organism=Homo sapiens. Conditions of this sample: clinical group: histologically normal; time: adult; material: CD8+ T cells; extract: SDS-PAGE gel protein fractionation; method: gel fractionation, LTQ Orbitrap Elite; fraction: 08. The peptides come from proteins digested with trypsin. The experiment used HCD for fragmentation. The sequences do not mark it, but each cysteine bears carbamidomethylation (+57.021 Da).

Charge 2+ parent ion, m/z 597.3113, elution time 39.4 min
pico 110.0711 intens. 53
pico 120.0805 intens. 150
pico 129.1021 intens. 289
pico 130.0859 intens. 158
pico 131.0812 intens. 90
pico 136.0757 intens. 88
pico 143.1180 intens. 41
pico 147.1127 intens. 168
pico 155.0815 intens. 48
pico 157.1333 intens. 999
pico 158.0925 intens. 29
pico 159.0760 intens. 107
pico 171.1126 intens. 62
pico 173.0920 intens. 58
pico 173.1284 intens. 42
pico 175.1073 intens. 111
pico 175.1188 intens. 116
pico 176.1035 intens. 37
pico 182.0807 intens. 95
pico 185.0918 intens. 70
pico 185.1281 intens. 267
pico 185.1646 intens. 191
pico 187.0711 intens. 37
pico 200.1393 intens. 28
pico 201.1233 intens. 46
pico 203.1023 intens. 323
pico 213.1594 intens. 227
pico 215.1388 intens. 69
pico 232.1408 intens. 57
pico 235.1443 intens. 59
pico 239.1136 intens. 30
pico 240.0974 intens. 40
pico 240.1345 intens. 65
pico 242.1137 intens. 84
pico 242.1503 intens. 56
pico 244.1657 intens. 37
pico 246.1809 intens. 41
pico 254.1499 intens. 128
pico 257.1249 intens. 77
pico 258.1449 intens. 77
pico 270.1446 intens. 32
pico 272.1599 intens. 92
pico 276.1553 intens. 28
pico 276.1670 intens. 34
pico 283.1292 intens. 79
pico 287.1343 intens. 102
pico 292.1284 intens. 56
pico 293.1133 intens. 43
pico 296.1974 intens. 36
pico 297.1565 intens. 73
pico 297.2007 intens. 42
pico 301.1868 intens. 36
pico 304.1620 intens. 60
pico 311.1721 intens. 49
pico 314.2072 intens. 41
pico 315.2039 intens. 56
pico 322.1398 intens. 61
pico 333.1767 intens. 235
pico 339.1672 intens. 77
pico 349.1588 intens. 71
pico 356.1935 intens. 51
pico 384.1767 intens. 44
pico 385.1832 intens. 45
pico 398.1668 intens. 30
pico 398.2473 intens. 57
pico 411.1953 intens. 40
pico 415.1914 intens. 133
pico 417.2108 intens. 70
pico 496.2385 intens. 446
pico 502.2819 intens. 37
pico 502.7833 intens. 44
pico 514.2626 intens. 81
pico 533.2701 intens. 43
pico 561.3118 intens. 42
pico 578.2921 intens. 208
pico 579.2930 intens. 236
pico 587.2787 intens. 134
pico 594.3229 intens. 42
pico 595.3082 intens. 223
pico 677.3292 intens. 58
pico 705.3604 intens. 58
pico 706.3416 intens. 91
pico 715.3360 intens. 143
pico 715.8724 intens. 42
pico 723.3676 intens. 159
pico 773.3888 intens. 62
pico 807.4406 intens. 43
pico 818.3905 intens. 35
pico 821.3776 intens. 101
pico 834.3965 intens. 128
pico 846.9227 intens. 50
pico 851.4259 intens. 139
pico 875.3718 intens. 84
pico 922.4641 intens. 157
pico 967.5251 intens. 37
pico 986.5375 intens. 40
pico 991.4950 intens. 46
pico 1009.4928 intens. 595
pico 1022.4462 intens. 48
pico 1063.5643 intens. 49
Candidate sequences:
1) AISAQQVYGEK, firm, 99%
Modifications: none
Monoisotopic mass: 1192.6088 Da
Precursor mass error: -0.6 ppm
Matched intensity: 52%
Source protein: Enhancer of polycomb homolog 1 (EPC1, Q9H2F5)
Position in protein: 58-68
Protein's organism: Homo sapiens
Measured neutral mass: 1192.608 Da
Order not shown by the fragments: A1-I2
Fragment ions: 157.13 -> a2; 1009.49 -> y9; 496.24 -> y4; 129.10 -> y1-H2O; 185.13 -> b2; 333.18 -> y3; 595.31 -> y5; 147.11 -> y1; 723.37 -> y6; 130.09 -> y1-NH3; 922.46 -> y8; 851.43 -> y7; 415.19 -> internal SAQQ; 834.40 -> y7-NH3; 254.15 -> b3-H2O; 159.08 -> internal SA; 287.13 -> internal SAQ; 272.16 -> b3; 706.34 -> y6-NH3; 131.08 -> internal SA-CO; 136.08 -> imm Y; 258.14 -> y2-H2O; 257.12 -> internal QQ; 417.21 -> y7-H2O 2+; 705.36 -> y6-H2O; 356.19 -> internal QQV; 201.12 -> internal IS; 173.13 -> internal IS-CO; 187.07 -> internal GE; 244.17 -> a3; 276.16 -> y2